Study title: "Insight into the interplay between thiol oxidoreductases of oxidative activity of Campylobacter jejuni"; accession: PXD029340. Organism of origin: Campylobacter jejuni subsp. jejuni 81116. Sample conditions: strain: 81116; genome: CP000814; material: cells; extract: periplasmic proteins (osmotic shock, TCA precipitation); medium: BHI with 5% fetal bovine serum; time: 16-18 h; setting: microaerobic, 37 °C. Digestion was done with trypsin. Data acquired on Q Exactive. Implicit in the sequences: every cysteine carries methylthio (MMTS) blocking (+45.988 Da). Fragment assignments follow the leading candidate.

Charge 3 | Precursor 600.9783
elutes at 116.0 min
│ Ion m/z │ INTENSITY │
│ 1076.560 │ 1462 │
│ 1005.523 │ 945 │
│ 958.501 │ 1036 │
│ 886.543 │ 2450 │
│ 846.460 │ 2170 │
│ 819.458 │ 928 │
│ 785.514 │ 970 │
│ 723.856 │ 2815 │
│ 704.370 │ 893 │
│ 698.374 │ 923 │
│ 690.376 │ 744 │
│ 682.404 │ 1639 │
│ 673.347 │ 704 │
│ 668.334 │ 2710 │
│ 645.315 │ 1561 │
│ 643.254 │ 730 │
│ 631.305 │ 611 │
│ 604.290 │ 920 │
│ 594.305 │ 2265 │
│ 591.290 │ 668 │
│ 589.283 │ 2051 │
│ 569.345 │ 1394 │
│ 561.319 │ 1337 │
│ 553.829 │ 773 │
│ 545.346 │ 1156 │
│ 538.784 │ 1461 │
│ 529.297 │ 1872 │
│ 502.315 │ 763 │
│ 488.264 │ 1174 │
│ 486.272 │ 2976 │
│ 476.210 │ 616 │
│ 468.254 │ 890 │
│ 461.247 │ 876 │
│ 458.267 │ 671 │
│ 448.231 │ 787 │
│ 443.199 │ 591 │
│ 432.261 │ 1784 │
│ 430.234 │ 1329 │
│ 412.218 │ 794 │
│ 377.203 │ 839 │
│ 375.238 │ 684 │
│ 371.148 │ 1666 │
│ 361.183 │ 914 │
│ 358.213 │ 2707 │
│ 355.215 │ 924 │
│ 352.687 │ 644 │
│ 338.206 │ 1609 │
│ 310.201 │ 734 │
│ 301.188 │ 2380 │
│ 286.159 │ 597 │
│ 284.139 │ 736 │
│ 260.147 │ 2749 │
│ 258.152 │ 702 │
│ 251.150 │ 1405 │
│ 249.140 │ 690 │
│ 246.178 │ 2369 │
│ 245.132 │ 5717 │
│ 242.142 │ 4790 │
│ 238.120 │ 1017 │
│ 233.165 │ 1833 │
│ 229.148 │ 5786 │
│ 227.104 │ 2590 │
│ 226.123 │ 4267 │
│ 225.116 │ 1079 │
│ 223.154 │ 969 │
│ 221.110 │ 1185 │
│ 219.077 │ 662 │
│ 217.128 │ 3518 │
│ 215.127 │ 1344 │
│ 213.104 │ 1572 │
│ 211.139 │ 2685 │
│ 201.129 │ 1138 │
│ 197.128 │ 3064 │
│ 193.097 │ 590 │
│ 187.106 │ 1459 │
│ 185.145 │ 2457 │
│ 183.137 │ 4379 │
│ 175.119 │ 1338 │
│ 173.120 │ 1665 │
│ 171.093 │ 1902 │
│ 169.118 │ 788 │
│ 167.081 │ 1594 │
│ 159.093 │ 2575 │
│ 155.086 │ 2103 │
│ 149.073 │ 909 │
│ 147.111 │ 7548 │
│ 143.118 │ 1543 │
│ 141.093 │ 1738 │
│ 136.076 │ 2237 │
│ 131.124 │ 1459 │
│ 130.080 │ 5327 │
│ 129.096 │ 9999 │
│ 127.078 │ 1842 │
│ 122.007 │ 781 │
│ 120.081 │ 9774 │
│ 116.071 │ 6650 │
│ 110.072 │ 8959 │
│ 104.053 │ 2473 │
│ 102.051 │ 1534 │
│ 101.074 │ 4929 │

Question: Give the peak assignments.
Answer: 104.053 (immonium M), 110.072 (immonium H), 147.111 (y1), 159.093 (immonium W), 197.128 (a2), 246.178 (y2), 338.206 (b3), 432.261 (y3), 486.272 (int. LLQM), 538.784 (y9^2), 545.346 (y4), 594.305 (y10-NH3^2), 668.334 (y11^2), 682.404 (y5), 723.856 (y12-NH3^2), 819.458 (y6), 1005.523 (y8), 1076.560 (y9)

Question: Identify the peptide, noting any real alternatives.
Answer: [Gln->pyro-Glu]-QLLQMQADAHHLWVK
Chance of being right: 99%